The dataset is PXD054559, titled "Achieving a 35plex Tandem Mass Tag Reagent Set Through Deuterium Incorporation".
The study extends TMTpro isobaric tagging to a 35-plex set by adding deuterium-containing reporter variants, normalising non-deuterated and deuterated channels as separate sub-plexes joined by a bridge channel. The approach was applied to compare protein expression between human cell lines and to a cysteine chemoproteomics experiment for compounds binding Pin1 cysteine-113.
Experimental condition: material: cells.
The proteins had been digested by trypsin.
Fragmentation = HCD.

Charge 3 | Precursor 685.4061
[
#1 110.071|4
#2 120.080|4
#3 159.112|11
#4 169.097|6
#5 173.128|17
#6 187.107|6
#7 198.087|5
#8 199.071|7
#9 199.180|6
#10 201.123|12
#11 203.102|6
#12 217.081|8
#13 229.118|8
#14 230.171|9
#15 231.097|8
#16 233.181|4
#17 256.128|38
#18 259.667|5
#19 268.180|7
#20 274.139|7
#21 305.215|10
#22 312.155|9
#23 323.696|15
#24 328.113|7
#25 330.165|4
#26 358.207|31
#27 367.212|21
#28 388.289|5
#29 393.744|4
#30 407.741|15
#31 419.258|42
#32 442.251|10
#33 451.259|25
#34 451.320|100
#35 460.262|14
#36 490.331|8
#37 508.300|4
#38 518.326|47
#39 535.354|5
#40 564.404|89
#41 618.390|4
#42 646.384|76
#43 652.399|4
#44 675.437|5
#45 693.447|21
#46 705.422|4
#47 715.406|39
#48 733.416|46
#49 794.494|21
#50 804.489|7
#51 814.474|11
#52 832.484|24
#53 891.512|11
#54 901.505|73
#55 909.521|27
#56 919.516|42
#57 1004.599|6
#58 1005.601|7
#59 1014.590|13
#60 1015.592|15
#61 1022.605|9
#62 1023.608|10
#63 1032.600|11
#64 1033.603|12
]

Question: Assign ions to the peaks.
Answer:
mz,ion
451.320,y1 +K(+304.21)
564.404,y2 +L
693.447,y3 +E
794.494,y4 +T
909.521,y5 +D
1022.605,y6 +I
419.258,b1 +(+304.21)-N
518.326,b2 +V
646.384,b3 +Q
733.416,b4 +S
832.484,b5 +V
919.516,b6 +S
1032.600,b7 +I
675.437,y3-H2O
891.512,y5-H2O
1004.599,y6-H2O
652.399,y9-H2O++
715.406,b4-H2O
814.474,b5-H2O
901.505,b6-H2O
1014.590,b7-H2O
490.331,a2
618.390,a3
705.422,a4
804.489,a5
159.112,internal SV-CO
169.097,internal SV-H2O
173.128,internal SI-CO
187.107,internal SV
199.071,internal DT-H2O
201.123,internal SI
203.102,internal TE-CO
217.081,internal DT
229.118,internal ID
231.097,internal TE
256.128,internal SVS-H2O
274.139,internal SVS
312.155,internal IDT-H2O
330.165,internal IDT
305.215,intact tag
1005.601,y6-H2O M+1
1015.592,b7-H2O M+1
1023.608,y6 M+1
1033.603,b7 M+1

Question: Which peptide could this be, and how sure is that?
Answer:
1. (+304.21)-NVQSVSIIDTELK(+304.21) - 0.99

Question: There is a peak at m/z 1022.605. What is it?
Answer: The ion at m/z 1022.605 is y6, corresponding to the last 6 residues (IDTELK), charge 1+.

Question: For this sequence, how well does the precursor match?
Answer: We calculate m/z 685.4045, so the error is +2.4 ppm.